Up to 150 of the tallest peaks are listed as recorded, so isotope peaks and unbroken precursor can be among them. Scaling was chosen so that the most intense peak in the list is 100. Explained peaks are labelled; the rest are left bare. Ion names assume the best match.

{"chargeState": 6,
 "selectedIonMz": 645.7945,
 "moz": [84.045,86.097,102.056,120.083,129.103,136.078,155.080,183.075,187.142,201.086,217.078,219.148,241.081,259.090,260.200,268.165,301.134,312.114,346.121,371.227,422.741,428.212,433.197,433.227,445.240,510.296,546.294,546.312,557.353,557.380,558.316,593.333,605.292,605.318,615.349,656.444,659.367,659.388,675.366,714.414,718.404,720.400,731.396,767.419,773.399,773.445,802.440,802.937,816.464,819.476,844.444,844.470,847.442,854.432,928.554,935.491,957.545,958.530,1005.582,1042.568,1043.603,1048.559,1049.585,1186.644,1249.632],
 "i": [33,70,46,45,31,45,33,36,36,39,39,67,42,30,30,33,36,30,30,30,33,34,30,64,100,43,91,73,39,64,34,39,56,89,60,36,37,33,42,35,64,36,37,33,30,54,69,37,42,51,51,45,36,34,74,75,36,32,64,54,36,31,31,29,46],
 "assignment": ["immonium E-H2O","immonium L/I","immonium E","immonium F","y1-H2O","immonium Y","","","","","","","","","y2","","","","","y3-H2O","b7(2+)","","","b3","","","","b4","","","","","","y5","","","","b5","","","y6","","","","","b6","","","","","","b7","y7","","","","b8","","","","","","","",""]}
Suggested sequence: RFEIINAIYEPTEEEC(cam)EWKPDEEDEISEELK
Confidence: 90%
Mass error: -7.2 ppm | Matched intensity: 29% | Source protein: Nucleosome assembly protein 1-like 1 (NAP1L1, P55209) | Location: 117-147

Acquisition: Sample organism: Homo sapiens. The sample: material: induced pluripotent stem cells; strain: 32R1-P32. Cleaved with trypsin. These spectra were measured on TripleTOF 5600.